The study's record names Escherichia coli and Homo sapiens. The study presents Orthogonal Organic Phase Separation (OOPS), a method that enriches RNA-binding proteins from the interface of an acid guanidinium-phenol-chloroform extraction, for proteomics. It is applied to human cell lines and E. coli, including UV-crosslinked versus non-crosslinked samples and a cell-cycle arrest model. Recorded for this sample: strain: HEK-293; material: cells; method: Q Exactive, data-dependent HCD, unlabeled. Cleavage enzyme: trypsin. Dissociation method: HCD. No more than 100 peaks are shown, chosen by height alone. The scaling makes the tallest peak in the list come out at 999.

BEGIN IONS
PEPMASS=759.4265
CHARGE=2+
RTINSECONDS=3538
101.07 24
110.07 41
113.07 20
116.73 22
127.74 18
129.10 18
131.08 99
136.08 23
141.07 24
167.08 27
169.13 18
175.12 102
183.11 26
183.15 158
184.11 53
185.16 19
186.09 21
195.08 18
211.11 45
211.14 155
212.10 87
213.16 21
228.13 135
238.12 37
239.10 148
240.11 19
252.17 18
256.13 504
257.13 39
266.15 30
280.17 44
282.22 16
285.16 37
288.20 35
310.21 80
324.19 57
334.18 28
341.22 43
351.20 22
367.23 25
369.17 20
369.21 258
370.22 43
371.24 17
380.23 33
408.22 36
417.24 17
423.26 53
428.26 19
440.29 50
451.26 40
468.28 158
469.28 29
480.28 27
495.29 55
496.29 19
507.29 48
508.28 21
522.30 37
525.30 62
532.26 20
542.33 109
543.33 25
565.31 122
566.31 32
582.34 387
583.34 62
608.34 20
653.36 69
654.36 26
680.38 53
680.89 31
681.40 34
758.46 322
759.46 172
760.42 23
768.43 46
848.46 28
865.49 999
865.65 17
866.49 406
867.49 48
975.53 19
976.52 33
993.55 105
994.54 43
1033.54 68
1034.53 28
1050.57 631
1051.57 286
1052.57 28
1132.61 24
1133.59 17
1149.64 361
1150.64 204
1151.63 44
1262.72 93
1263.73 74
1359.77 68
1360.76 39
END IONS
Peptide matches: no peptide assigned
Precursor neutral mass: 1516.838 Da